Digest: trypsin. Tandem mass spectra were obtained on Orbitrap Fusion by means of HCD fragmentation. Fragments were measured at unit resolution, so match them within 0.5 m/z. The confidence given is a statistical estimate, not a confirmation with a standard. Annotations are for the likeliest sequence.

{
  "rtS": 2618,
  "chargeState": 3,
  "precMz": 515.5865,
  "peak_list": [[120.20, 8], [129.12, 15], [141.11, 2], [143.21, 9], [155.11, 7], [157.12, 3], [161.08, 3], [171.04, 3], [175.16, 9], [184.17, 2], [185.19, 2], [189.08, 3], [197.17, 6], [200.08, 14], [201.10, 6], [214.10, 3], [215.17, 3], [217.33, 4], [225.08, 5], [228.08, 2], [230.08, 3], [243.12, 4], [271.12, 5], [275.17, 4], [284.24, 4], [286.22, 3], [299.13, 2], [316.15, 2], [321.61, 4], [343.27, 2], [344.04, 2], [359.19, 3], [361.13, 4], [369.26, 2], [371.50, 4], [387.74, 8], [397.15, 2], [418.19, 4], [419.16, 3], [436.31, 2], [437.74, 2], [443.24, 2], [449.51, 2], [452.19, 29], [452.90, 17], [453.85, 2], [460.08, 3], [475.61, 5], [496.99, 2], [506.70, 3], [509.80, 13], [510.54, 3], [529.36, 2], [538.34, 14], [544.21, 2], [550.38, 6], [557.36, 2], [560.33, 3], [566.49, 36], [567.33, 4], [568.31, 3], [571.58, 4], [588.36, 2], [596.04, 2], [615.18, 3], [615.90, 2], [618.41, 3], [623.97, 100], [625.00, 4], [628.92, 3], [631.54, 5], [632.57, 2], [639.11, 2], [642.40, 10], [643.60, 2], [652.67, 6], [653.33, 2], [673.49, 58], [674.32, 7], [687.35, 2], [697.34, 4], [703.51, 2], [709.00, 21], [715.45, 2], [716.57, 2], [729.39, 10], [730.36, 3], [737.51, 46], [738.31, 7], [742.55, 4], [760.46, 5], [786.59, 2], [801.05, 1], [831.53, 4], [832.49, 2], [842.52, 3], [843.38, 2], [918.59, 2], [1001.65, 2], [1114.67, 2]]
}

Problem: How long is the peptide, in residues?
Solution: 14 residues long.

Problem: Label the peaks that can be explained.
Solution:
mz,ion
175.16,y1
361.13,y2
418.19,y3
618.41,y5
452.19,y7 2+
566.49,y9 2+
623.97,y10 2+
673.49,y11 2+
709.00,y12 2+
737.51,y13 2+
129.12,b2
200.08,b3
642.40,b7
343.27,y2-H2O
643.60,b7 13C

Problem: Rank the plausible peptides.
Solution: AGAVDLDERAEGWR 0.99